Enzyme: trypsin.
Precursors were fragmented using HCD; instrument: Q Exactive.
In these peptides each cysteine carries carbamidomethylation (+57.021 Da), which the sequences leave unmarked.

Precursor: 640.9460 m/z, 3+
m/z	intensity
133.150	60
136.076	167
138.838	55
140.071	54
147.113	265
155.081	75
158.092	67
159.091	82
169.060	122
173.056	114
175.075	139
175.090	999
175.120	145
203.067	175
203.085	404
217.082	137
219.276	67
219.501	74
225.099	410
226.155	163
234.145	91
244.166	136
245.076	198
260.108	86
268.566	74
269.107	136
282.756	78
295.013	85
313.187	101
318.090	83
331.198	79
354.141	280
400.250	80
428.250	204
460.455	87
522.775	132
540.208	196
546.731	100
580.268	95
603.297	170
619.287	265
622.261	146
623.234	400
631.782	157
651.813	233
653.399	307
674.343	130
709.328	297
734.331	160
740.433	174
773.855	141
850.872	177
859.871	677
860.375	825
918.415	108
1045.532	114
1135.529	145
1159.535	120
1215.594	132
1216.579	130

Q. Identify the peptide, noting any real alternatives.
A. AMGDEDSGDSDTSPKPSPK
Probability: 99%
Next best: none close

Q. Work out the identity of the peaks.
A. 147.113 -> y1, 175.090 -> a2, 203.085 -> b2, 226.155 -> y2-H2O, 244.166 -> y2, 260.108 -> b3, 313.187 -> y3-H2O, 331.198 -> y3, 428.250 -> y4, 651.813 -> y13(2+), 653.399 -> y6, 709.328 -> y14(2+), 740.433 -> y7, 773.855 -> y15(2+), 850.872 -> y17-H2O(2+), 859.871 -> y17(2+), 860.375 -> y17(2+) isotope, 1215.594 -> y12

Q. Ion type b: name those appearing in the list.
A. b2 and b3.

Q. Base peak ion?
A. m/z: 175.090 | Ion: a2 | Description: the first 2 residues (AM), charge 1+, minus CO